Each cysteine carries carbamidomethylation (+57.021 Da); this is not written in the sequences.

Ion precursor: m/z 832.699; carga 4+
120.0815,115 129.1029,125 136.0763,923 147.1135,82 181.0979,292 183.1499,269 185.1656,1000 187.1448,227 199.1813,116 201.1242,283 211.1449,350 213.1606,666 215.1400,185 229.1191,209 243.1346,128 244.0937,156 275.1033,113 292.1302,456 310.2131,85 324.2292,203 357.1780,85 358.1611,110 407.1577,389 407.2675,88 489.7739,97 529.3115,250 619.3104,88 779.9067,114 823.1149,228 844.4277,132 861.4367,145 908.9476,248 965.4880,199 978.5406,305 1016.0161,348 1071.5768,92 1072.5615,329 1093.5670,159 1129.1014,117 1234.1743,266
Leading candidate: IVYQDLEPLILTIEESIQHN(+0.98)SSFKPERK
Certainty: 95%
Modified residues: deamidation on N20
Explained intensity: 93%
Taxon: Homo sapiens
Observed mass: 3326.767 Da
Order not fixed by the main ion series: I1-V2, Y3-D5, L6-E7, P8-L9, S16-H19, S21-K24, P25-R27
Marked peaks: 185.17 = a2+ | 136.08 = imm(Y) | 213.16 = b2+ | 292.13 = int YQ | 407.16 = int YQD | 211.14 = int PL | 1016.02 = y17++ | 1072.56 = y18++ | 978.54 = y8+ | 201.12 = int SI | 183.15 = int PL-CO | 1234.17 = y21++ | 529.31 = y4+ | 908.95 = y15++ | 823.11 = y21+++ | 187.14 = int LT-CO | 229.12 = int DL | 324.23 = int PLI | 965.49 = y16++ | 215.14 = int LT | 1093.57 = y9+ | 244.09 = int QD | 861.44 = b7+ | 844.43 = y14++ | 243.13 = int LE | 129.10 = y1-H2O+ | 1129.10 = y19++ | 120.08 = imm(F) | 779.91 = y13++ | 358.16 = int DLE | 489.77 = y8++ | 1071.58 = b9+ | 619.31 = b5+ | 357.18 = int QDL | 147.11 = y1+

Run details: The sample was sourced from Homo sapiens. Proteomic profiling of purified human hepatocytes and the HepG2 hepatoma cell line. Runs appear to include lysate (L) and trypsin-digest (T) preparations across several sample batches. Sample details: method: Q Exactive, LC-MS/MS. The protease here was trypsin. Which fragmentation method? HCD.